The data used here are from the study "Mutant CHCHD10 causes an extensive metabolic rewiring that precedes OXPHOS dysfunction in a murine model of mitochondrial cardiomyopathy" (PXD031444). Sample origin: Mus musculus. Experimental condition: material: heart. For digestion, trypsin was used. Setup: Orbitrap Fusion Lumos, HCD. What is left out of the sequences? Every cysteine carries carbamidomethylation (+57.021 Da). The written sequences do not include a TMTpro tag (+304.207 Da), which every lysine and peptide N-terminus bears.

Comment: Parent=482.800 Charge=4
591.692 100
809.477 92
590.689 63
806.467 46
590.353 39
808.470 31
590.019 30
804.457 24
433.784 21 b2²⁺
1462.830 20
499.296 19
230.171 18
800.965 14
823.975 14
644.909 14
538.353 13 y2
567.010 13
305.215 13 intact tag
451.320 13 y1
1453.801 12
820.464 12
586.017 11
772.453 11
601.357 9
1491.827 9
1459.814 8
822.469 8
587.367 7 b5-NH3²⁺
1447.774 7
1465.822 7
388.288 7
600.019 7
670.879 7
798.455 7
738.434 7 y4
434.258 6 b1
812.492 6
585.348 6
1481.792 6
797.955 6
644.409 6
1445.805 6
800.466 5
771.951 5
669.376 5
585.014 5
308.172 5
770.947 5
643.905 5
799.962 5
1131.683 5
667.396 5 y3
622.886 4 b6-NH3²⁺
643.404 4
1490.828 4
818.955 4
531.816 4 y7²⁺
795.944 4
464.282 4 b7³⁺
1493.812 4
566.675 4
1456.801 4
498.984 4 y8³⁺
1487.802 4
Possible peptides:
1) EKPARAESK, probability 90%
Mods: only the fixed ones
Chemical formula: C66[13C]21H149N17[15N]6O24
Calculated monoisotopic mass: 1927.1672 Da
Backbone bonds with an ion: 6 of 8
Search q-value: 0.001
Protein match: Very long-chain specific acyl-CoA dehydrogenase, mitochondrial (Acadvl, P50544)
Protein positions: 64-72
Order taken from the database: P3-R5